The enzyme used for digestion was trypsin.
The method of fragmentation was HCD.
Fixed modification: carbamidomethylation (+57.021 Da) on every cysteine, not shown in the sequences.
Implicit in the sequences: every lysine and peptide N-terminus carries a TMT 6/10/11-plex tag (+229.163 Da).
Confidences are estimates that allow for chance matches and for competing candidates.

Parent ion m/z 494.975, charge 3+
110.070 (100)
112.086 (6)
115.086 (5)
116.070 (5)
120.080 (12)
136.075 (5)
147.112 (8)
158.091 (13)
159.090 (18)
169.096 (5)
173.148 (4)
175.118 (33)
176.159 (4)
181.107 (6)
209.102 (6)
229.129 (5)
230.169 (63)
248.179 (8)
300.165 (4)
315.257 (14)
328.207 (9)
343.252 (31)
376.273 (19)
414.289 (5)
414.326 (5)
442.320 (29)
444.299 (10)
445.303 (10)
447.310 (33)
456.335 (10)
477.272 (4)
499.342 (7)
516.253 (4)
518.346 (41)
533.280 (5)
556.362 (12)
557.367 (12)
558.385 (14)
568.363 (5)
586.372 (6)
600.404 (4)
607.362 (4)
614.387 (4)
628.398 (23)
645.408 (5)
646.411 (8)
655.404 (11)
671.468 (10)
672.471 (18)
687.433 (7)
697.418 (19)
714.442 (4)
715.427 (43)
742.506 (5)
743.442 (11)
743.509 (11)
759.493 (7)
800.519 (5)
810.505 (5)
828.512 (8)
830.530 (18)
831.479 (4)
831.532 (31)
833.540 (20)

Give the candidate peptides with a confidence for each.
LVWSIHAAK (99%)

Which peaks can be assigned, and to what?
H immonium at 110.07, W immonium at 159.09, HA-CO internal at 181.11, HA internal at 209.10, tag ion at 230.17, a1 at 315.26, y4++ at 328.21, b1 at 343.25, y1 at 376.27, a2 at 414.33, b2 at 442.32, y2 at 447.31, y3 at 518.35, a3 at 600.40, b3 at 628.40, y4 at 655.40, a4 at 687.43, b4-H2O at 697.42, b4 at 715.43, a5 at 800.52, b5-H2O at 810.51, b5 at 828.51

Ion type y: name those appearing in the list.
y1, y2, y3 and y4.

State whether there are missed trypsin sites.
None.

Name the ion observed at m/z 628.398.
m/z 628.398 corresponds to b3, i.e. the first 3 residues (LVW), charge 1+.

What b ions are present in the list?
b1, b2, b3, b4 and b5.